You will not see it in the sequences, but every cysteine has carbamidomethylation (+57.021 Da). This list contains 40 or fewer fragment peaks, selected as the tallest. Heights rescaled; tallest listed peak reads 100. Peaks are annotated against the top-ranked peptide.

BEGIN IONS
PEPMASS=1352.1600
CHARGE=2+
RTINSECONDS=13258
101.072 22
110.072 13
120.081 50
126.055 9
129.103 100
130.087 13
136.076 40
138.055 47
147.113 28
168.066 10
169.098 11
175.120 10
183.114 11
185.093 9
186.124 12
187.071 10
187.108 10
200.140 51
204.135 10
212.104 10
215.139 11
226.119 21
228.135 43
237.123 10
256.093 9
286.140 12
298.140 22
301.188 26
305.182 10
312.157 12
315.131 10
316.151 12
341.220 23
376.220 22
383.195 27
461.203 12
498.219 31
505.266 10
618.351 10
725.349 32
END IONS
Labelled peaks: 147.113 (y1), 305.182 (y3), 376.220 (y4), 505.266 (y5), 618.351 (y6), 316.151 (b3), 129.103 (y1-H2O), 130.087 (y1-NH3), 200.140 (y2-H2O), 298.140 (b3-H2O), 461.203 (b4-H2O), 187.108 (a2), 286.140 (N(+0.98)GL internal), 101.072 (imm. Q), 120.081 (imm. F), 136.076 (imm. Y)
Interpretation: DVTYEEAKQFAEEN(+0.98)GLLFLEASAK
Estimated confidence: 50%
Alternatives: DVTYEEAKQFAEENGLLFLEASAK at M+1 (25%); DVTYEEAKQ(+0.98)FAEENGLLFLEASAK (15%)
Protein match: Ras-related protein Rab-14 (RAB14, P61106); Measured neutral mass: 2702.305 Da

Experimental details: Sample from Homo sapiens. Conditions of this sample: strain: HUVEC (primary human umbilical vein endothelial cells); material: endothelial cells; extract: cytoplasmic protein fraction; treatment: untreated control; method: Q Exactive, data-dependent acquisition, label-free. Protease for the digest: trypsin. Which fragmentation method? HCD.